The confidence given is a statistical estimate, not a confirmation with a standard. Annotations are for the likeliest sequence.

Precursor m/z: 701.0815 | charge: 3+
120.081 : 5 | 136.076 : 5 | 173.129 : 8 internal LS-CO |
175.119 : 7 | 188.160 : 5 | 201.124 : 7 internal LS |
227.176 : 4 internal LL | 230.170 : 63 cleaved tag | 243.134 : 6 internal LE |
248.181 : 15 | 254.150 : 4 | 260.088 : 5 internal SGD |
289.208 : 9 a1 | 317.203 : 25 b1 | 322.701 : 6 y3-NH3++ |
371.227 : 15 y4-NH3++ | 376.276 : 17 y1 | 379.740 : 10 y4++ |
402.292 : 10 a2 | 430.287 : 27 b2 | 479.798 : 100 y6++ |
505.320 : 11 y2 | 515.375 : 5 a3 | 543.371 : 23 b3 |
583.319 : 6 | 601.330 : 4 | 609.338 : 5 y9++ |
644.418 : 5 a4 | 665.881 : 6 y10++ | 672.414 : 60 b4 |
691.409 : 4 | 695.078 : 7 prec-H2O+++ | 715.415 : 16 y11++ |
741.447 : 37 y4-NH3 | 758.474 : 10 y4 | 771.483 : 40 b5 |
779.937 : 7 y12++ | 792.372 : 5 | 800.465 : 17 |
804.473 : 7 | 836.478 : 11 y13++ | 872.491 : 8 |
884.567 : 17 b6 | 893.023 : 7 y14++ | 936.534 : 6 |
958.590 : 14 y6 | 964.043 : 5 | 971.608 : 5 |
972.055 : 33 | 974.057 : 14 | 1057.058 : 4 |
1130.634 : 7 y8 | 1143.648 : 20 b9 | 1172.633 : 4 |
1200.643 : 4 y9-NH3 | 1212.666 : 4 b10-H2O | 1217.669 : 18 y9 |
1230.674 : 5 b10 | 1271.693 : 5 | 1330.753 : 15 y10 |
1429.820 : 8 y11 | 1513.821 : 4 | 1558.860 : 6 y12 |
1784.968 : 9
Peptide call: [TMT6plex]-SLLEVLSGDSLPREK[TMT6plex]
Estimated probability: 99%
Modified residues: a TMT 6/10/11-plex tag on the N-terminus and a TMT 6/10/11-plex tag on K15
Formula: C87[13C]8H163N21[15N]2O29
Theoretical neutral mass: 2100.2196 Da
Mass error: +1.5 ppm
Bonds covered: 12 of 14
Source protein: Plectin (PLEC, Q15149)
Location: 215-229
Protein's organism: Homo sapiens
Neutral mass: 2100.223 Da

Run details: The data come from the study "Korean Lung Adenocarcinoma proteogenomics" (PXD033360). The sample was sourced from Homo sapiens. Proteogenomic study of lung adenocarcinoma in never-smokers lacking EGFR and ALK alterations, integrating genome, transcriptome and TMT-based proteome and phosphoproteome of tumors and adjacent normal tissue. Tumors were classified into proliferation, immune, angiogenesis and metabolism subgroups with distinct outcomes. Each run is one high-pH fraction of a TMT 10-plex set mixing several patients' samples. Digestion protease: trypsin. Spectra were acquired by HCD fragmentation; the instrument was Q Exactive.